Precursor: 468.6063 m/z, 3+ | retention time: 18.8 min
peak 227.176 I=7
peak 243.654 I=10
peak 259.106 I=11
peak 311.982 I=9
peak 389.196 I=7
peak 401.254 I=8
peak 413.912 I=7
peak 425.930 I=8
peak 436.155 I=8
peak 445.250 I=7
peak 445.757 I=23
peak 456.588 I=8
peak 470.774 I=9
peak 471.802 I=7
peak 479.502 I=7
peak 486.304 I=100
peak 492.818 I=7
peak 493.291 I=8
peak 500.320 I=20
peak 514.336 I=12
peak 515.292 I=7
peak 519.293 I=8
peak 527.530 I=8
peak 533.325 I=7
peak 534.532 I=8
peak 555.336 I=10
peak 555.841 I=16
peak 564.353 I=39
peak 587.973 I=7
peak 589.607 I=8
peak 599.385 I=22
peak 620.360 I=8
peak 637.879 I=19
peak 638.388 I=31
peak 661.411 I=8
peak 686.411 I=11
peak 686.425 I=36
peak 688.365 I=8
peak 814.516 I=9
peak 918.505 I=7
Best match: (+42.01)-SFQGKKSIPRIT (near certain, 99%)
Modified residues: acetylation on the N-terminus; Formula: C63H106N18O18; Theoretical neutral mass: 1402.7932 Da; Mass error: +2.7 ppm; Share of listed intensity explained: 56%; Bond coverage: 8 of 11; From protein: Dihydropyrimidinase-related protein 4 (Dpysl4, O35098); Organism: Mus musculus; Precursor neutral mass: 1402.797 Da; Stretches of unproven order: P9-T12
Fragment ions: 486.304 (y4), 243.654 (y4^2), 599.385 (y5), 686.425 (y6), 814.516 (y7), 471.802 (y8^2), 500.320 (y9^2), 564.353 (y10^2), 637.879 (y11^2), 918.505 (b8), 555.336 (y10-H2O^2), 555.841 (y10-NH3^2), 259.106 (b2-H2O), 401.254 (int GKKS)

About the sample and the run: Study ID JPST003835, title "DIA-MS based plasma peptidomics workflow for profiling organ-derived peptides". The sample derives from Mus musculus. Conditions of this sample: material: cerebellum; extract: endogenous peptide extract. Prep note: protease digestion skipped. Analysis was carried out on timsTOF HT.